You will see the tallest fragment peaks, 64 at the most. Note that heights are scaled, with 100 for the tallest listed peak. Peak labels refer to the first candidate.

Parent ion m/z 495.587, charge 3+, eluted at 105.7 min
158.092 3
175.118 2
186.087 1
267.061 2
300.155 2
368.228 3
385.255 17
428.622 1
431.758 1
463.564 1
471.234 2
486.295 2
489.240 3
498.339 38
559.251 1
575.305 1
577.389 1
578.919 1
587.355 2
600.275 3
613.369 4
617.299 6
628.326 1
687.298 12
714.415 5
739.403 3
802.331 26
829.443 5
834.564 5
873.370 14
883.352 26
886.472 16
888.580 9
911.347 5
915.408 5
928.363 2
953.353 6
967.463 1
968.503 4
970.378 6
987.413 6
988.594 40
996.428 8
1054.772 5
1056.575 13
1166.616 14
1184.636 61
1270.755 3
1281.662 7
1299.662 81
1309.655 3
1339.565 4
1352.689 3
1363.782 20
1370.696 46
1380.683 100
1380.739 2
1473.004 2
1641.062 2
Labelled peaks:
175.12	y1
385.26	y3
498.34	y4
613.37	y5
714.42	y6
829.44	y7
1056.58	y9
1184.64	y10
1299.66	y11
1370.70	y12
186.09	b2
987.41	b9
368.23	y3-NH3
1166.62	y10-H2O
1281.66	y11-H2O
1352.69	y12-H2O
970.38	b9-NH3
158.09	a2
471.23	internal-DQAR
Candidates:
* NADQARDTDLPLR (very strong, 99%)
Mods: none
Chemical formula: C60H101N21O23
Calculated mass: 1483.7379 Da
Explained intensity: 47%
Bonds covered: 10 of 12
Taxon: Physcomitrium patens
Neutral mass: 1483.739 Da
Cleavage: one end was not made by the enzyme

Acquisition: The origin of the sample is Physcomitrium patens. Digestion protease: trypsin. Instrument used: LTQ Orbitrap Velos.